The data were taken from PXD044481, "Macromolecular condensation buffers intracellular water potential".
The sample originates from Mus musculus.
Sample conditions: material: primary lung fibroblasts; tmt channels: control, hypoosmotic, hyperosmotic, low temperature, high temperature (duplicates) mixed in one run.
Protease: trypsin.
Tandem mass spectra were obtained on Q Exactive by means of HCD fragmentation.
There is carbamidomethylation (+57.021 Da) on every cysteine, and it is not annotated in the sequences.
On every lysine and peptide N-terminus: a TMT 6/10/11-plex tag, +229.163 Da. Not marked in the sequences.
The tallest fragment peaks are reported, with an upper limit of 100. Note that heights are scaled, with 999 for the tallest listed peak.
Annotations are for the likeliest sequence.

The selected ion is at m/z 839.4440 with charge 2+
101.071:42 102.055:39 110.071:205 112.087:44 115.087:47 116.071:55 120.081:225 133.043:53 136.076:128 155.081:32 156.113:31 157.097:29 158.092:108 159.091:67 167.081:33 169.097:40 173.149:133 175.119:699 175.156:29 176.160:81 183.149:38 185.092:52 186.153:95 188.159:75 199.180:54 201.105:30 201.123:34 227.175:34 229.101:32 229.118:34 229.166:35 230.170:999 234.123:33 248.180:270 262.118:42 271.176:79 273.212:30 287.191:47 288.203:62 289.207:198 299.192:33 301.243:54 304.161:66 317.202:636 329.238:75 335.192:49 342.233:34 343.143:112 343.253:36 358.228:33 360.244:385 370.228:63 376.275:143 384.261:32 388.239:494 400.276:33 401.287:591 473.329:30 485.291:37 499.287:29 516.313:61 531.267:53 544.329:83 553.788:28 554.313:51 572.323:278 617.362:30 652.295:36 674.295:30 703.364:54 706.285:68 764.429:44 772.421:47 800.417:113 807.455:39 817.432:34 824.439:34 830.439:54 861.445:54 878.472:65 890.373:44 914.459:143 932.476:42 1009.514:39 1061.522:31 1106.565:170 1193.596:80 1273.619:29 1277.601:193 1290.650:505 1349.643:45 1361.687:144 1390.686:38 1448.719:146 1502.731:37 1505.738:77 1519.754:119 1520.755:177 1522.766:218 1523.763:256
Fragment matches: 175.119 (y1+) | 288.203 (y2+) | 401.287 (y3+) | 516.313 (y4+) | 617.362 (y5+) | 764.429 (y6+) | 878.472 (y7+) | 1009.514 (y8+) | 1106.565 (y9+) | 553.788 (y9++) | 1193.596 (y10+) | 1290.650 (y11+) | 1361.687 (y12+) | 317.202 (b1+) | 388.239 (b2+) | 485.291 (b3+) | 572.323 (b4+) | 800.417 (b6+) | 914.459 (b7+) | 1061.522 (b8+) | 1277.601 (b10+) | 1390.686 (b11+) | 158.092 (y1-NH3+) | 271.176 (y2-NH3+) | 384.261 (y3-NH3+) | 499.287 (y4-NH3+) | 861.445 (y7-NH3+) | 1273.619 (y11-NH3+) | 370.228 (b2-H2O+) | 554.313 (b4-H2O+) | 289.207 (a1+) | 360.244 (a2+) | 544.329 (a4+) | 772.421 (a6+) | 830.439 (prec-H2O++) | 157.097 (int. PS-CO) | 167.081 (int. PS-H2O) | 169.097 (int. AP) | 185.092 (int. PS) | 199.180 (int. LL-CO) | 201.105 (int. PM-CO) | 201.123 (int. DL-CO) | 227.175 (int. LL) | 229.101 (int. PM) | 229.118 (int. DL) | 234.123 (int. NF-CO) | 262.118 (int. NF) | 343.143 (int. PMN) | 674.295 (int. PSPMNF) | 706.285 (int. PMNFTD) | 112.087 (imm. R-NH3) | 120.081 (imm. F) | 230.170 (tag ion)
Candidate: SAPSPMNFTDLLR (confidence 99%)
Mods: only the fixed ones; Theoretical neutral mass: 1676.8759 Da; Mass error: -1.5 ppm; Explained intensity: 68%; Bond coverage: 12 of 12; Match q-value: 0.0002; Protein: Protein SPT2 homolog (Spty2d1, Q68FG3); Species: Mus musculus; Measured neutral mass: 1676.873 Da